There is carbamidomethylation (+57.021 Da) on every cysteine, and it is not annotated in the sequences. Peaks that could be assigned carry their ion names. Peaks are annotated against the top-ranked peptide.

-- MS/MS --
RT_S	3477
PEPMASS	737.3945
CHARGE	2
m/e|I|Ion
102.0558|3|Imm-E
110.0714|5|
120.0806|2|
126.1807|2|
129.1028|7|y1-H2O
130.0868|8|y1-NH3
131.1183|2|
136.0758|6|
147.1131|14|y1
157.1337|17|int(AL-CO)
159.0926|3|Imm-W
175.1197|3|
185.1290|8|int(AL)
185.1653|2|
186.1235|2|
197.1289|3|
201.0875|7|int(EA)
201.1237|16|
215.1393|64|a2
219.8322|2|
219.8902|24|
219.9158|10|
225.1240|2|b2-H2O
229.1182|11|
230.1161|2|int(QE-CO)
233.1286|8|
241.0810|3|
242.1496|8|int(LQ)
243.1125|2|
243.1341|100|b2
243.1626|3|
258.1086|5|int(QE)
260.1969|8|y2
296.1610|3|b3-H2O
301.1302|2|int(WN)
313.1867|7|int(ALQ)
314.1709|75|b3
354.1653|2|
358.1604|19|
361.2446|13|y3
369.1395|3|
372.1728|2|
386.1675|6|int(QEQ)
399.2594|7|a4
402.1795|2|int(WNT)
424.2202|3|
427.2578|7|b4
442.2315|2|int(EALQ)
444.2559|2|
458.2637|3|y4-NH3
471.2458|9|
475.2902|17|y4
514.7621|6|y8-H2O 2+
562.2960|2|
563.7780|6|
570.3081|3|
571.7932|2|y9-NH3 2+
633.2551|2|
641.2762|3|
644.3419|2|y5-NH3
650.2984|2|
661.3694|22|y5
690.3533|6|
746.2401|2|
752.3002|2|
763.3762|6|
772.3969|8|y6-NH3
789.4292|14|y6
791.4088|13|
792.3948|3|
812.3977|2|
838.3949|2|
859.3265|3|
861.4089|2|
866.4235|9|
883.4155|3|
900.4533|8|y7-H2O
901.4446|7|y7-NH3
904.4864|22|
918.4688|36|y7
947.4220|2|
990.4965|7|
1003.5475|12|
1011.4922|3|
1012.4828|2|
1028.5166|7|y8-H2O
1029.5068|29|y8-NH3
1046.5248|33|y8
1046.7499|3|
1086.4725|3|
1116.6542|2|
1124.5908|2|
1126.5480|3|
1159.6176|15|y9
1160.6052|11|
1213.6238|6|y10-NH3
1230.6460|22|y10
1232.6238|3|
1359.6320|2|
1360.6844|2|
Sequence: LEALQEQWNTLK selected as M+1 (highly likely, 90%)
Modifications: none; Monoisotopic mass: 1471.7671 Da; Intensity explained: 68%; Bonds covered: 10 of 11; Measured neutral mass: 1472.774 Da (M+1 peak); Order taken from the database: L1-E2

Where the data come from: Sample from Drosophila melanogaster. Recorded for this sample: material: flight muscle. Proteins were digested with trypsin. Run on Q Exactive HF, fragmented with HCD.